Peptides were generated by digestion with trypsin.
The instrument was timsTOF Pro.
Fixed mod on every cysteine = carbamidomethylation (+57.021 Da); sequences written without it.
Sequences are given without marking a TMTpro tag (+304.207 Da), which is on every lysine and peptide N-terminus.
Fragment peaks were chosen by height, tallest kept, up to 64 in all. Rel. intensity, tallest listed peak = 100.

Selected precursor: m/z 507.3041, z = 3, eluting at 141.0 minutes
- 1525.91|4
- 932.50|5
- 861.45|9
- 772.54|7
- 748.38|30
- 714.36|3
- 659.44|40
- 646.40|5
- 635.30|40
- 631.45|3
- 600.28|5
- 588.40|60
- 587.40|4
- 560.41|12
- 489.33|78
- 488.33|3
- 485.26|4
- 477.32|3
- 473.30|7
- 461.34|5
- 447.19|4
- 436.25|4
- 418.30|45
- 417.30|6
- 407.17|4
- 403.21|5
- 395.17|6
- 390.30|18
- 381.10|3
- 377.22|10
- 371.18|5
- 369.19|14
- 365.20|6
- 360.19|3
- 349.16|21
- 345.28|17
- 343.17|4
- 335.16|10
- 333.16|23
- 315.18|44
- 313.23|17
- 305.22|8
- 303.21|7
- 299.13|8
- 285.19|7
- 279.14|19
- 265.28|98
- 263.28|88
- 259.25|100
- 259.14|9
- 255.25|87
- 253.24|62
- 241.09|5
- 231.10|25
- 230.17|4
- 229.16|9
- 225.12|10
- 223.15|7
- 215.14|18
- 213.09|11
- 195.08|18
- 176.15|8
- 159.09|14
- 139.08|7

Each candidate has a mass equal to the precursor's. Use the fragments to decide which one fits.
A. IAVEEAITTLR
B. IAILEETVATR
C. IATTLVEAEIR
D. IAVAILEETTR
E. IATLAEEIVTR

D
The b and y ions that match come to 4 for A, 3 for B, 2 for C, 8 for D and 2 for E.

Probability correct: 99%
Labelled peaks: 377.22 (y3) | 635.30 (y5) | 748.38 (y6) | 932.50 (y8) | 418.30 (b1) | 489.33 (b2) | 588.40 (b3) | 659.44 (b4) | 259.14 (y2-NH3) | 360.19 (y3-NH3) | 390.30 (a1) | 461.34 (a2) | 560.41 (a3) | 631.45 (a4) | 485.26 (int. ILEE) | 305.22 (tag ion)